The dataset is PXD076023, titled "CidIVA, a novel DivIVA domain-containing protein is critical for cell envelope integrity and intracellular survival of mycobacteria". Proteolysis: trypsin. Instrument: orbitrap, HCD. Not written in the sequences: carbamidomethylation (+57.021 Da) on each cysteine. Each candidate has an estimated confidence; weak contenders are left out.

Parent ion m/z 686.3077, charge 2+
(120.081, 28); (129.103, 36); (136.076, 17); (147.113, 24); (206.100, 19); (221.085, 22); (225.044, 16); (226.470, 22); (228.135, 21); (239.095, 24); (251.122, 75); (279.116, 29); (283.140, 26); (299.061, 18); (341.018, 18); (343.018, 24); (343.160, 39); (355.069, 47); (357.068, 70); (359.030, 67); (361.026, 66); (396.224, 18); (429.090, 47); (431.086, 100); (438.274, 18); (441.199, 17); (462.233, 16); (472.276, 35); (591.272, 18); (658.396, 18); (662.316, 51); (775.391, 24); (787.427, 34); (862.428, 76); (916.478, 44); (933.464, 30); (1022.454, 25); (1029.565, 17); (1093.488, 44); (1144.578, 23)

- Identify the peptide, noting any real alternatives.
  MFACFDQPDLK
ID confidence: 99%

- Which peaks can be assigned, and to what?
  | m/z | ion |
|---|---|
| 120.081 | immonium F |
| 129.103 | y1-18 |
| 147.113 | y1 |
| 251.122 | a2 |
| 279.116 | b2 |
| 472.276 | y4 |
| 862.428 | y7 |
| 1022.454 | y8 |
| 1093.488 | y9 |
Probably mixed in: LNDLEEALQQAK (2+, m/z 686.36): b2 228.135, b3 343.160, y7 787.427, y8 916.478, y10 1144.578